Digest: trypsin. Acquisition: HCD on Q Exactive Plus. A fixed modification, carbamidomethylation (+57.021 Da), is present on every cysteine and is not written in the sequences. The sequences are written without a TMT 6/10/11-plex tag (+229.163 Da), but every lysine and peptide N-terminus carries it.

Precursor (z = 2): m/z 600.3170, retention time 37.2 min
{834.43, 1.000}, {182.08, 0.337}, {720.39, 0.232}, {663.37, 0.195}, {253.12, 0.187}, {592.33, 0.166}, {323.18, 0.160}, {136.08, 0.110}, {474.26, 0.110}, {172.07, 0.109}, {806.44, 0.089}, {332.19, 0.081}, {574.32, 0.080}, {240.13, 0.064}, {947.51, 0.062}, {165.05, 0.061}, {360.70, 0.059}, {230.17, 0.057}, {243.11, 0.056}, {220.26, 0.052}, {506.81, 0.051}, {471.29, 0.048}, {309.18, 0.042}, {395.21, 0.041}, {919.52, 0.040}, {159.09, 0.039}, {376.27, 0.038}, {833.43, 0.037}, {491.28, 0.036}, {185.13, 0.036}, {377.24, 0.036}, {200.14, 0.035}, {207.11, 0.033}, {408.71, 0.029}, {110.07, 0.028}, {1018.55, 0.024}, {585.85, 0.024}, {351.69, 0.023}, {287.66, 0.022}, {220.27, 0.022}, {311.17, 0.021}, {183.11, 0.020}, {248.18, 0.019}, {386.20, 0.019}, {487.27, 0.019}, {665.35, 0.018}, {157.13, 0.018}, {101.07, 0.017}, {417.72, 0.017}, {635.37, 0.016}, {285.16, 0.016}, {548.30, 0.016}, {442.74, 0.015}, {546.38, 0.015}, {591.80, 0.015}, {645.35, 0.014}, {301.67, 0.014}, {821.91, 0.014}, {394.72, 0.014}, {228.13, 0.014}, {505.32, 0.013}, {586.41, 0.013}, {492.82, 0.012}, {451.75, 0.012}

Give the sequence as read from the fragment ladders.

Precursor neutral mass is 1198.619 Da (m/z 600.3170, charge state 2+).

Reading the b ions from the N-terminus, with a proton (1.007) as the start:
b1 377.24: +376.23 = F with the terminal +229.16
b? 491.28: +114.04 = maybe N, or G + G
b? 592.33: +101.05 = T
b? 663.37: +71.04 = A
b? 720.39: +57.02 = G
b? 834.43: +114.04 = N
b? 947.51: +113.08 = L/I
b? 1018.55: +71.04 = A
MH+ - H2O - last b ion: 163.07 = Y

Sequence with mass gaps: F[114.04 Da]TAGNLAY. Each L may be isoleucine.

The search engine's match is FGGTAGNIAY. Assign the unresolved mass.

The gap of 114.04 is GG, calculated 114.043.
Its calculated mass is 1198.619 Da, and the precursor gives 1198.619.

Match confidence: confident, 99%
Peak annotations: y1 = 182.08, y2 = 253.12, b1 = 377.24, b3 = 491.28, b4 = 592.33, b5 = 663.37, b6 = 720.39, b7 = 834.43, b8 = 947.51, b9 = 1018.55, b4-H2O = 574.32, b5-H2O = 645.35, a5 = 635.37, a7 = 806.44, a8 = 919.52, prec-NH3++ = 591.80, int(IA-CO) = 157.13, int(GN) = 172.07, int(IA) = 185.13, int(NI-CO) = 200.14, int(NI) = 228.13, int(AGN) = 243.11, int(GNI) = 285.16, immonium Y = 136.08, cleaved tag = 230.17